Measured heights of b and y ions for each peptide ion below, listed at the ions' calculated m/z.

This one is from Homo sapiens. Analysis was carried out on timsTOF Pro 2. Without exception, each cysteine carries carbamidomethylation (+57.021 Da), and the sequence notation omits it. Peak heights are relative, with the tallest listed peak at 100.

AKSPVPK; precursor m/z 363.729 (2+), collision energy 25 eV
(244.166, 100) [y2]
(343.234, 75) [y3]
(384.224, 36) [b4]
(440.287, 55) [y4]
(483.293, 43) [b5]
(527.319, 41) [y5]
(580.345, 40) [b6]
(655.414, 43) [y6]

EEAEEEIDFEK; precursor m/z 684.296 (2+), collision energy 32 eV
(259.092, 43) [b2]
(330.130, 93) [b3]
(423.224, 41) [y3]
(459.172, 36) [b4]
(538.251, 73) [y4]
(588.215, 39) [b5]
(651.335, 52) [y5]
(717.257, 20) [b6]
(780.377, 100) [y6]
(909.420, 89) [y7]
(945.368, 41) [b8]
(1038.463, 28) [y8]
(1092.437, 34) [b9]
(1109.500, 40) [y9]
(1238.542, 17) [y10]

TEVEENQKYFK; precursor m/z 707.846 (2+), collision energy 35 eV
(231.098, 45) [b2]
(294.181, 49) [y2]
(330.166, 36) [b3]
(457.245, 68) [y3]
(459.209, 100) [b4]
(585.340, 9) [y4]
(588.251, 30) [b5]
(702.294, 66) [b6]
(713.398, 48) [y5]
(827.441, 40) [y6]
(956.484, 9) [y7]
(958.448, 23) [b8]
(1085.526, 7) [y8]
(1121.511, 34) [b9]
(1184.595, 52) [y9]
(1268.579, 7) [b10]
(1313.637, 7) [y10]

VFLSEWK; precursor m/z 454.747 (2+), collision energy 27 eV
(247.144, 22) [b2]
(333.192, 21) [y2]
(462.235, 18) [y3]
(549.267, 36) [y4]
(662.351, 100) [y5]
(762.382, 28) [b6]
(809.419, 60) [y6]

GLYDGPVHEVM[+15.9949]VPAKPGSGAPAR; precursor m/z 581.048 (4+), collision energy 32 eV
(334.176, 14) [b3]
(343.209, 10) [y3]
(356.690, 22) [y8^2+]
(414.246, 11) [y4]
(420.738, 12) [y9^2+]
(449.203, 8) [b4]
(471.267, 15) [y5]
(504.783, 25) [y11^2+]
(506.225, 14) [b5]
(554.317, 13) [y12^2+]
(558.299, 11) [y6]
(615.321, 28) [y7]
(627.835, 7) [y13^2+]
(677.369, 14) [y14^2+]
(712.374, 100) [y8]
(741.890, 19) [y15^2+]
(810.420, 6) [y16^2+]
(839.405, 5) [b8]
(840.469, 17) [y9]
(859.954, 8) [y17^2+]
(882.443, 7) [b17^2+]
(908.480, 4) [y18^2+]
(911.506, 19) [y10]
(1008.559, 8) [y11]
(1067.516, 8) [b10]
(1107.627, 2) [y12]
(1313.620, 4) [b12]

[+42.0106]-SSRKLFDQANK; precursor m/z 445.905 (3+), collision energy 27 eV
(217.082, 25) [b2]
(373.183, 27) [b3]
(381.219, 31) [b6^2+]
(438.732, 38) [b7^2+]
(460.251, 45) [y4]
(502.762, 100) [b8^2+]
(538.280, 33) [b9^2+]
(575.278, 19) [y5]
(595.302, 25) [b10^2+]
(603.833, 25) [y10^2+]
(614.362, 43) [b5]
(761.430, 14) [b6]
(835.431, 21) [y7]
(876.457, 24) [b7]
(1004.516, 15) [b8]
(1075.553, 7) [b9]

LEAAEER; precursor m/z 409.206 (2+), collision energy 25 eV
(243.134, 9) [b2]
(304.162, 18) [y2]
(314.171, 10) [b3]
(433.204, 6) [y3]
(504.241, 11) [y4]
(514.251, 8) [b5]
(575.278, 100) [y5]
(704.321, 52) [y6]

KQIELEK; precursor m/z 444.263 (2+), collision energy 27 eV
(257.161, 14) [b2]
(276.155, 22) [y2]
(370.245, 15) [b3]
(389.239, 37) [y3]
(499.287, 18) [b4]
(518.282, 41) [y4]
(612.372, 33) [b5]
(631.366, 92) [y5]
(741.414, 40) [b6]
(759.425, 100) [y6]